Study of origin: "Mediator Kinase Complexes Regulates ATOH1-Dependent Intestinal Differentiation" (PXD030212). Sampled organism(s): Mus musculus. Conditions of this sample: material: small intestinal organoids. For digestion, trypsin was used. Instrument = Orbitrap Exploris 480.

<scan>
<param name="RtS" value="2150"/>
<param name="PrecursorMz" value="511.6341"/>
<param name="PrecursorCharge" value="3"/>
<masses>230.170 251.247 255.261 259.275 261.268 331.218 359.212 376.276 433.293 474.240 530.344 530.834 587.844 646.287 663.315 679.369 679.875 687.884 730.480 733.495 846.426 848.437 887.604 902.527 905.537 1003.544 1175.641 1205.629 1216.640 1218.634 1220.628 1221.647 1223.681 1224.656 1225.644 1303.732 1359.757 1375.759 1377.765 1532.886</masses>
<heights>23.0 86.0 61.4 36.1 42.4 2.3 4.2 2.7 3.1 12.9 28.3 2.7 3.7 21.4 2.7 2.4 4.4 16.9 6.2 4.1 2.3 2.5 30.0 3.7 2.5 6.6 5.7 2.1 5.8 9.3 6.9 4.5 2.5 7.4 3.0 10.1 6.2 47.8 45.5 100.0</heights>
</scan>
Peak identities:
ion	m/z
tag ion	230.170
a1	331.218
b1	359.212
y1	376.276
y2	433.293
b2	474.240
y3	530.344
y7++	587.844
b4	646.287
y4	887.604
b5	1003.544
prec	1532.886
Best match: (+229.16)-EDGN(+0.98)K(+229.16)PGK(+229.16) (secure)
PTMs: a TMT 6/10/11-plex tag on the N-terminus, deamidation on N4, a TMT 6/10/11-plex tag on K5 and a TMT 6/10/11-plex tag on K8
Calculated mass: 1531.8815 Da
Error: -0.6 ppm
Explained intensity: 35%
Cleavages seen: 6 of 7
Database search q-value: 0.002
Protein match: Immunoglobulin G-binding protein A (spa, P38507)
Protein's organism: Staphylococcus aureus